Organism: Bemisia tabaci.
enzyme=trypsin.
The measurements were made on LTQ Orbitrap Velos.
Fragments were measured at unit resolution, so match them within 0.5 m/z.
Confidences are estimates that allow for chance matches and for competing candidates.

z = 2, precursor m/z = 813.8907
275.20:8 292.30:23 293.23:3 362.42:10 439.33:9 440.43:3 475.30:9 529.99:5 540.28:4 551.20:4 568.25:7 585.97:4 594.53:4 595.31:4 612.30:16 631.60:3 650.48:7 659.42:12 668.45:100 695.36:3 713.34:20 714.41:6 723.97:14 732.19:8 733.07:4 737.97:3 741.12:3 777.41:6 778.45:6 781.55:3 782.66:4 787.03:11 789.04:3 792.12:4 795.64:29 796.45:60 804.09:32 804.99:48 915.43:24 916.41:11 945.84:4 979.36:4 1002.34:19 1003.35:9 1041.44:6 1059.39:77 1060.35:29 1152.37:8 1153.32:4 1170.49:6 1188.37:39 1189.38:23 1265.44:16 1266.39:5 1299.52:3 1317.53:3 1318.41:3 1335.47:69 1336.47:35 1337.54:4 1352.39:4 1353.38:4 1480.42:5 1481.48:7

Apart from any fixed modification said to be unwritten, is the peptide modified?
Negative.

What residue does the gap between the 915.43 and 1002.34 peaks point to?
That is a gap of 86.91, so it matches serine (S) (residue mass 87.03).

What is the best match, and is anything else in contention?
{"YQFEGSTTTHLSGAK": "99%"}

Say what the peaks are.
m/z 275.20: y3
m/z 362.42: y4
m/z 475.30: y5
m/z 612.30: y6
m/z 713.34: y7
m/z 915.43: y9
m/z 1002.34: y10
m/z 1059.39: y11
m/z 1188.37: y12
m/z 1335.47: y13
m/z 668.45: y13(2+)
m/z 292.30: b2
m/z 439.33: b3
m/z 568.25: b4
m/z 1152.37: b10
m/z 1265.44: b11
m/z 1352.39: b12
m/z 1480.42: b14
m/z 595.31: y6-NH3
m/z 1041.44: y11-H2O
m/z 1170.49: y12-H2O
m/z 1317.53: y13-H2O
m/z 659.42: y13-H2O(2+)
m/z 551.20: b4-NH3
m/z 540.28: a4
m/z 804.99: prec-H2O(2+)
m/z 440.43: b3 13C
m/z 714.41: y7 13C
m/z 916.41: y9 13C
m/z 1003.35: y10 13C
m/z 1060.35: y11 13C
m/z 1153.32: b10 13C
m/z 1189.38: y12 13C
m/z 1266.39: b11 13C
m/z 1336.47: y13 13C